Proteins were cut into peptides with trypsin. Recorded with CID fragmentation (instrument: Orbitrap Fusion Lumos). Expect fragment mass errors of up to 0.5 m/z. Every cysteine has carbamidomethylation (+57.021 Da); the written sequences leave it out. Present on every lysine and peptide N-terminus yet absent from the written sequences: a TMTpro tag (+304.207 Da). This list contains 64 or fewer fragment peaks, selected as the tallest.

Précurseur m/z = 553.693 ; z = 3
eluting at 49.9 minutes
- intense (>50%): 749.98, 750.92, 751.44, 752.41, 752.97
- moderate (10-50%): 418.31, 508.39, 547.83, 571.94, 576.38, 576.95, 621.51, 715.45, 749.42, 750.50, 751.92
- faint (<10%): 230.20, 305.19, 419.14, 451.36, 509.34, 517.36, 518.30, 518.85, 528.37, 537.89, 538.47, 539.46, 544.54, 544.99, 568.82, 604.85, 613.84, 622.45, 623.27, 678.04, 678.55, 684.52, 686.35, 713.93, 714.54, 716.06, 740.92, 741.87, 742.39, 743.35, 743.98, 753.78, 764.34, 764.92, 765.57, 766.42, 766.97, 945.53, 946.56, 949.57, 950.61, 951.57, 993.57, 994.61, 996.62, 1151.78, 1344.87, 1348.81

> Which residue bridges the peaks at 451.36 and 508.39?
Difference 57.03, in line with glycine (G) (residue mass 57.02).

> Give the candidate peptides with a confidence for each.
LVSKDGK - 99%

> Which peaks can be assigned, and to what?
b1 (418.31) | b1 iso1 (419.14) | y1 (451.36) | y2 (508.39) | y2 iso1 (509.34) | b2 (517.36) | b4 2+ (518.85) | y4 2+ (528.37) | precursor-H2O 3+ (547.83) | y5 2+ (571.94) | a3 or b5 2+ (576.38) | b6 2+ (604.85) | y6 2+ (621.51) | y3 (623.27) | b5 (1151.78)

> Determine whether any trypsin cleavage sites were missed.
1, on the C-terminal side of K4.

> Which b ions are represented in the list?
b1, b2, b4, b5 and b6.